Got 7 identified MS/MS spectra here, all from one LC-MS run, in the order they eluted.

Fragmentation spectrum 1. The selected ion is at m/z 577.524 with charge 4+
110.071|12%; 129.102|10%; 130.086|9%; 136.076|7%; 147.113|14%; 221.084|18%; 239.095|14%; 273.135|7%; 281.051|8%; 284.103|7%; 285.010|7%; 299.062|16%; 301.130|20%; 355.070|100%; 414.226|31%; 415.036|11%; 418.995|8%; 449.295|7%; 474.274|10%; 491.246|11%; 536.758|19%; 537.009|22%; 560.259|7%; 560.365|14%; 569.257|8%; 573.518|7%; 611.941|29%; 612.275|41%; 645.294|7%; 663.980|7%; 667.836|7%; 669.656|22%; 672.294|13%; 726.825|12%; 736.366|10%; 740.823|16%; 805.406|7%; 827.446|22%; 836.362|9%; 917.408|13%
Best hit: YHNHFHHNQQHPQQPMVK
ID confidence: very likely, 90%
Also possible: none
Modified residues: none
Cleavages seen: 9 of 17
Protein: RNA-binding protein SRO9 (SRO9, P25567)
Organism: Saccharomyces cerevisiae
Assignments:
110.071|12% imm H; 129.102|10% y1-H2O; 130.086|9% y1-NH3; 136.076|7% imm Y; 147.113|14% y1; 221.084|18% n/a; 239.095|14% n/a; 273.135|7% a2; 281.051|8% n/a; 284.103|7% n/a; 285.010|7% n/a; 299.062|16% n/a; 301.130|20% b2; 355.070|100% n/a; 414.226|31% y7++; 415.036|11% n/a; 418.995|8% n/a; 449.295|7% n/a; 474.274|10% y4; 491.246|11% y12+++; 536.758|19% y17++++; 537.009|22% y17++++ 13C; 560.259|7% n/a; 560.365|14% n/a; 569.257|8% b13+++; 573.518|7% n/a; 611.941|29% b14+++; 612.275|41% b14+++ 13C; 645.294|7% n/a; 663.980|7% n/a; 667.836|7% y11++; 669.656|22% y16+++; 672.294|13% b10++; 726.825|12% n/a; 736.366|10% y12++; 740.823|16% b11++; 805.406|7% n/a; 827.446|22% y7; 836.362|9% b6; 917.408|13% b14++

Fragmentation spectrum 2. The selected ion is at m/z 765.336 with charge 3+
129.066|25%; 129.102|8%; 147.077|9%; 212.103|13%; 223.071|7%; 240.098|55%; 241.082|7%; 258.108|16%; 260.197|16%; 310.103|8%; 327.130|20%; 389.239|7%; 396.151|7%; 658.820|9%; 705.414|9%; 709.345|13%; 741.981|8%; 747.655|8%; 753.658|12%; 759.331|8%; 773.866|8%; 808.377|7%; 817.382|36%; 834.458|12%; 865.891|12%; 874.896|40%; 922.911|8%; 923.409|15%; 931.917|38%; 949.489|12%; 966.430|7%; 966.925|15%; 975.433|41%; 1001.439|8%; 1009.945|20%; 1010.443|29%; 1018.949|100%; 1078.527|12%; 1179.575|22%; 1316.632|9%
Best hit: EQSSNDSETHTEDESTKELK
ID confidence: near certain, 99%
Also possible: none
Modified residues: none
Cleavages seen: 15 of 19
Protein: Condensin complex subunit 2 (BRN1, P38170)
Organism: Saccharomyces cerevisiae
Assignments:
129.066|25% n/a; 129.102|8% y1-H2O; 147.077|9% n/a; 212.103|13% n/a; 223.071|7% n/a; 240.098|55% b2-H2O; 241.082|7% b2-NH3; 258.108|16% b2; 260.197|16% y2; 310.103|8% n/a; 327.130|20% b3-H2O; 389.239|7% y3; 396.151|7% n/a; 658.820|9% y11++; 705.414|9% y6; 709.345|13% y12++; 741.981|8% n/a; 747.655|8% n/a; 753.658|12% n/a; 759.331|8% prec-H2O+++; 773.866|8% y13++; 808.377|7% y14-H2O++; 817.382|36% y14++; 834.458|12% y7; 865.891|12% y15-H2O++; 874.896|40% y15++; 922.911|8% y16-H2O++; 923.409|15% y16-NH3++; 931.917|38% y16++; 949.489|12% y8; 966.430|7% y17-H2O++; 966.925|15% y17-NH3++; 975.433|41% y17++; 1001.439|8% n/a; 1009.945|20% y18-H2O++; 1010.443|29% y18-NH3++; 1018.949|100% y18++; 1078.527|12% y9; 1179.575|22% y10; 1316.632|9% y11

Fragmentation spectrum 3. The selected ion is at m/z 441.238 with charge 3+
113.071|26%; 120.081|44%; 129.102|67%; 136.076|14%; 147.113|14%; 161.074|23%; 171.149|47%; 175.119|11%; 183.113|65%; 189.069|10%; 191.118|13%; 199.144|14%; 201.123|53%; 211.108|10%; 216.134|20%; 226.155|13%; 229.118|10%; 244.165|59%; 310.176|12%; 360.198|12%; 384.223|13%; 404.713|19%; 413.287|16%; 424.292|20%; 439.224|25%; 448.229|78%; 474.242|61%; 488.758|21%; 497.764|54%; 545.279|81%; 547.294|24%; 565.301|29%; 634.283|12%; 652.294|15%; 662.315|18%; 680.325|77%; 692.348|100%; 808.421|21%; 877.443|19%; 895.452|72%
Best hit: EVVVSKDYGTPK
ID confidence: near certain, 99%
Also possible: none
Modified residues: none
Cleavages seen: 8 of 11
Protein: Shugoshin (SGO1, Q08490)
Organism: Saccharomyces cerevisiae
Assignments:
113.071|26% n/a; 120.081|44% n/a; 129.102|67% y1-H2O; 136.076|14% imm Y; 147.113|14% y1; 161.074|23% n/a; 171.149|47% int. VV-CO; 175.119|11% n/a; 183.113|65% n/a; 189.069|10% n/a; 191.118|13% n/a; 199.144|14% int. VV; 201.123|53% a2; 211.108|10% b2-H2O; 216.134|20% int. SK; 226.155|13% y2-H2O; 229.118|10% b2; 244.165|59% y2; 310.176|12% b3-H2O; 360.198|12% n/a; 384.223|13% y4-H2O; 404.713|19% y7++; 413.287|16% n/a; 424.292|20% n/a; 439.224|25% y8-H2O++; 448.229|78% y8++; 474.242|61% n/a; 488.758|21% y9-H2O++; 497.764|54% y9++; 545.279|81% n/a; 547.294|24% y10++; 565.301|29% y5; 634.283|12% n/a; 652.294|15% n/a; 662.315|18% y6-H2O; 680.325|77% y6; 692.348|100% n/a; 808.421|21% y7; 877.443|19% y8-H2O; 895.452|72% y8

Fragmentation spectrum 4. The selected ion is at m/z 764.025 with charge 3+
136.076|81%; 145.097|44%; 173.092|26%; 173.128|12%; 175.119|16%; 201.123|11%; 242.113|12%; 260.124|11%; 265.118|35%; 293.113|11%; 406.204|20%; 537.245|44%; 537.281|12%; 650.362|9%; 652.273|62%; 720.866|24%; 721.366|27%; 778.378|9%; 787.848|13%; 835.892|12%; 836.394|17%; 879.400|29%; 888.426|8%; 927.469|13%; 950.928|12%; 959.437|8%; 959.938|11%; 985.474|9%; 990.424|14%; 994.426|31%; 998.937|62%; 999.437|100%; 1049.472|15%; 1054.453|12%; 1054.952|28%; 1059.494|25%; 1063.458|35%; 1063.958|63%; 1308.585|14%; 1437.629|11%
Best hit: TASIETLHESNLDNLDMGSSR
ID confidence: near certain, 99%
Also possible: none
Modified residues: none
Cleavages seen: 12 of 20
Protein: Uncharacterized protein YBR071W (YBR071W, P38243)
Organism: Saccharomyces cerevisiae
Assignments:
136.076|81% n/a; 145.097|44% a2; 173.092|26% b2; 173.128|12% int. SI-CO; 175.119|16% y1; 201.123|11% int. SI; 242.113|12% b3-H2O; 260.124|11% b3; 265.118|35% n/a; 293.113|11% n/a; 406.204|20% y4; 537.245|44% y5; 537.281|12% n/a; 650.362|9% n/a; 652.273|62% y6; 720.866|24% n/a; 721.366|27% n/a; 778.378|9% n/a; 787.848|13% y14++; 835.892|12% n/a; 836.394|17% n/a; 879.400|29% y8; 888.426|8% n/a; 927.469|13% n/a; 950.928|12% y17-NH3++; 959.437|8% y17++; 959.938|11% y17++ 13C; 985.474|9% n/a; 990.424|14% n/a; 994.426|31% y9; 998.937|62% n/a; 999.437|100% n/a; 1049.472|15% b20-H2O++; 1054.453|12% n/a; 1054.952|28% n/a; 1059.494|25% y19++; 1063.458|35% n/a; 1063.958|63% n/a; 1308.585|14% y12; 1437.629|11% y13

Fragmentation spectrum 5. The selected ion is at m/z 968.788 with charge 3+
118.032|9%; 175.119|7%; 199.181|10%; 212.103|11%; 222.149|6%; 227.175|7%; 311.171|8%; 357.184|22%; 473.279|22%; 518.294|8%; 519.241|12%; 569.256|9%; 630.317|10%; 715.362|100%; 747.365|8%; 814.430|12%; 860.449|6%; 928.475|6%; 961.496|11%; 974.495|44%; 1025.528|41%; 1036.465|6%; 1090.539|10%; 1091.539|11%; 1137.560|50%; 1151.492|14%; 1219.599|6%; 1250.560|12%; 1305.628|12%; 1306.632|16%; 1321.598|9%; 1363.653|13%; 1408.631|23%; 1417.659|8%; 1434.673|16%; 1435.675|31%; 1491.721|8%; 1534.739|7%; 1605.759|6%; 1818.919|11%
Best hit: LLVDDRFDYPEQNC[Carbamidomethyl]NPNVPVDQEK
ID confidence: very likely, 90%
Also possible: none
Modified residues: carbamidomethylation on C14
Cleavages seen: 11 of 23
Protein: E3 ubiquitin-protein ligase MAG2 (MAG2, Q06436)
Organism: Saccharomyces cerevisiae
Assignments:
118.032|9% n/a; 175.119|7% n/a; 199.181|10% a2; 212.103|11% int. NP; 222.149|6% n/a; 227.175|7% b2; 311.171|8% int. PNV; 357.184|22% n/a; 473.279|22% n/a; 518.294|8% n/a; 519.241|12% y4; 569.256|9% int. PVDQE; 630.317|10% n/a; 715.362|100% y6; 747.365|8% n/a; 814.430|12% y7; 860.449|6% n/a; 928.475|6% y8; 961.496|11% n/a; 974.495|44% b8; 1025.528|41% y9; 1036.465|6% n/a; 1090.539|10% n/a; 1091.539|11% n/a; 1137.560|50% b9; 1151.492|14% n/a; 1219.599|6% n/a; 1250.560|12% n/a; 1305.628|12% n/a; 1306.632|16% n/a; 1321.598|9% n/a; 1363.653|13% b11; 1408.631|23% n/a; 1417.659|8% n/a; 1434.673|16% n/a; 1435.675|31% n/a; 1491.721|8% b12; 1534.739|7% n/a; 1605.759|6% b13; 1818.919|11% n/a

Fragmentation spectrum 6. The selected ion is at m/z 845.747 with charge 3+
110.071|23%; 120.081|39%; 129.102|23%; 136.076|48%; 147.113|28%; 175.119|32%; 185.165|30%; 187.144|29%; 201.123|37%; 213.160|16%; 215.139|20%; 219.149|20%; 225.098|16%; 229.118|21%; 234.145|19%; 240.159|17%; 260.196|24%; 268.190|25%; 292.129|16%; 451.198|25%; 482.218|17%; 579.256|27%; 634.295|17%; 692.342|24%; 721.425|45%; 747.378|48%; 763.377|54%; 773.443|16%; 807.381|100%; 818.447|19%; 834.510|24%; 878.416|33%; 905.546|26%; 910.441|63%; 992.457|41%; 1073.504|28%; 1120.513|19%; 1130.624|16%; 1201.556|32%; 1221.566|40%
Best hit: HGNPVELYYQITQNAPLDC[Carbamidomethyl]FR
ID confidence: very likely, 90%
Also possible: none
Modified residues: carbamidomethylation on C19
Cleavages seen: 12 of 20
Protein: E3 ubiquitin-protein ligase RMD5 (RMD5, Q12508)
Organism: Saccharomyces cerevisiae
Assignments:
110.071|23% imm H; 120.081|39% imm F; 129.102|23% n/a; 136.076|48% imm Y; 147.113|28% n/a; 175.119|32% y1; 185.165|30% n/a; 187.144|29% int. IT-CO; 201.123|37% int. VE-CO; 213.160|16% n/a; 215.139|20% int. IT; 219.149|20% n/a; 225.098|16% n/a; 229.118|21% int. VE; 234.145|19% n/a; 240.159|17% n/a; 260.196|24% n/a; 268.190|25% n/a; 292.129|16% int. YQ; 451.198|25% n/a; 482.218|17% y3; 579.256|27% n/a; 634.295|17% b6; 692.342|24% n/a; 721.425|45% n/a; 747.378|48% b7; 763.377|54% b13-H2O++; 773.443|16% n/a; 807.381|100% y6; 818.447|19% n/a; 834.510|24% n/a; 878.416|33% y7; 905.546|26% n/a; 910.441|63% b8; 992.457|41% y8; 1073.504|28% b9; 1120.513|19% y9; 1130.624|16% n/a; 1201.556|32% b10; 1221.566|40% y10

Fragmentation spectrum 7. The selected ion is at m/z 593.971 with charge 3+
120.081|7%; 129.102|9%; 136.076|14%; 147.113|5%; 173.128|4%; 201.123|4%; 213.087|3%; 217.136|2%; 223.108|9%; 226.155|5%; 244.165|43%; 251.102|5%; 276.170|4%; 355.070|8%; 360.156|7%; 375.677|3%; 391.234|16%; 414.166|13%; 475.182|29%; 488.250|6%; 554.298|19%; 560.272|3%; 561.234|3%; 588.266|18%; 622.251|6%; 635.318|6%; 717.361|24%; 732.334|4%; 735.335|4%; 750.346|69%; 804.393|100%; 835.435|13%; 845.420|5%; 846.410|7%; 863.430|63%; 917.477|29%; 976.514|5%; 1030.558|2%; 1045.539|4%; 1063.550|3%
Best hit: KFPDFDIISYYFPK
ID confidence: near certain, 99%
Also possible: none
Modified residues: none
Cleavages seen: 11 of 13
Protein: Uncharacterized RNA-binding protein YGR250C (YGR250C, P53316)
Organism: Saccharomyces cerevisiae
Assignments:
120.081|7% imm F; 129.102|9% y1-H2O; 136.076|14% imm Y; 147.113|5% y1; 173.128|4% int. IS-CO; 201.123|4% int. IS; 213.087|3% int. PD; 217.136|2% n/a; 223.108|9% int. SY-CO; 226.155|5% y2-H2O; 244.165|43% y2; 251.102|5% int. SY; 276.170|4% b2; 355.070|8% n/a; 360.156|7% int. FPD; 375.677|3% b6++; 391.234|16% y3; 414.166|13% int. SYY; 475.182|29% int. PDFD; 488.250|6% b4; 554.298|19% y4; 560.272|3% n/a; 561.234|3% int. SYYF; 588.266|18% int. PDFDI; 622.251|6% n/a; 635.318|6% b5; 717.361|24% y5; 732.334|4% b6-H2O; 735.335|4% n/a; 750.346|69% b6; 804.393|100% y6; 835.435|13% a7; 845.420|5% b7-H2O; 846.410|7% b7-NH3; 863.430|63% b7; 917.477|29% y7; 976.514|5% b8; 1030.558|2% y8; 1045.539|4% b9-H2O; 1063.550|3% b9

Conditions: The sample is from Saccharomyces cerevisiae. The sample: material: recombinant full-length Sgo1 with condensin holo-complex; treatment: BS3 crosslinking; extract: gel band, GluC then trypsin digest. The peptides result from digestion with trypsin. Spectra from Orbitrap Fusion Lumos.